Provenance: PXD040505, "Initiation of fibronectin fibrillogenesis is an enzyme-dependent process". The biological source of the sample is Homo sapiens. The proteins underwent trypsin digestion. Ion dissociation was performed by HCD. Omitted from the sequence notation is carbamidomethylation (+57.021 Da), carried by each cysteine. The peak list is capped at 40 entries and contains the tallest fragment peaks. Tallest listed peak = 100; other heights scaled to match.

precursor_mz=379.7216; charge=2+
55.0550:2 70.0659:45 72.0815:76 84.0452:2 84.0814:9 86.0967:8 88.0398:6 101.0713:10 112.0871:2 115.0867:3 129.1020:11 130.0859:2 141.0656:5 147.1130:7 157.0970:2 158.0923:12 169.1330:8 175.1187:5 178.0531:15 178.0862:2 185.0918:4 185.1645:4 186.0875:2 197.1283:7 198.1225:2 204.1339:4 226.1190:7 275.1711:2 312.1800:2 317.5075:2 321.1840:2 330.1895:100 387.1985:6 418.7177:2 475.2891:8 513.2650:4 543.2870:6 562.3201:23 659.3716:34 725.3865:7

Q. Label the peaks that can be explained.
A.
| m/z | ion |
|---|---|
| 147.1130 | y1 +K |
| 275.1711 | y2 +Q |
| 475.2891 | y4 +TV |
| 562.3201 | y5 +S |
| 659.3716 | y6 +P |
| 330.1895 | y6++ |
| 197.1283 | b2 +VP |
| 129.1020 | y1-H2O |
| 130.0859 | y1-NH3 |
| 321.1840 | y6-H2O++ |
| 169.1330 | a2 |
| 157.0970 | internal PS-CO |
| 185.0918 | internal PS |
| 513.2650 | internal PSTVQ |
| 70.0659 | P immonium |
| 72.0815 | V immonium |
| 84.0452 | Q-NH3 immonium |
| 84.0814 | K-NH3 immonium |
| 101.0713 | Q immonium |

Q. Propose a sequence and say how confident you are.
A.
  VPSTVQK (confidence 98%)

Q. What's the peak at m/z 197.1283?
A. m/z 197.1283, ion b2, the first 2 residues (VP), charge 1+.

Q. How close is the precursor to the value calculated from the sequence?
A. Calculated m/z 379.7240 implies an error of -6.3 ppm.

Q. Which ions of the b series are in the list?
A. b2.